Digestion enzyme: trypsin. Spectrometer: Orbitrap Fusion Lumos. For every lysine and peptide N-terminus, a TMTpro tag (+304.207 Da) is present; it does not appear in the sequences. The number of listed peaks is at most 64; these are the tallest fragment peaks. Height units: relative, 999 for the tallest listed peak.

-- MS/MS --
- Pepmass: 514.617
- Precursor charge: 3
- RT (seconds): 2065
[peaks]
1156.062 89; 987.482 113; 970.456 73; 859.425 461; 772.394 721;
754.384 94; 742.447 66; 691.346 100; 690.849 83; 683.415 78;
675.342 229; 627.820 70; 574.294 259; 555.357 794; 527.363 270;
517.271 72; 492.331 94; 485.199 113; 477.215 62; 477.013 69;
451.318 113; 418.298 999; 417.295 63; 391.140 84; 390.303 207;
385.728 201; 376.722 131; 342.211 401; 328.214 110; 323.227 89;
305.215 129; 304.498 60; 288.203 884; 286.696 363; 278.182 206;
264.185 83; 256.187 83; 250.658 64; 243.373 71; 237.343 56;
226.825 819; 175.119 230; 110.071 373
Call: LHQSPTGNDIR
Confidence in the match: 80%
Alternative assignments: IHQSPTGNDIR - 20%
Precursor neutral mass: 1540.829 Da
Ion assignments, taking the likeliest candidate: 110.07 [imm(H)]; 175.12 [y1]; 278.18 [b2++]; 288.20 [y2]; 305.22 [whole tag]; 342.21 [b3++]; 376.72 [b4-H2O++]; 385.73 [b4++]; 390.30 [a1]; 418.30 [b1]; 485.20 [int(PTGND)]; 517.27 [y4]; 527.36 [a2]; 555.36 [b2]; 574.29 [y5]; 627.82 [b9++]; 675.34 [y6]; 683.42 [b3]; 754.38 [y7-H2O]; 772.39 [y7]; 859.43 [y8]; 970.46 [y9-NH3]; 987.48 [y9]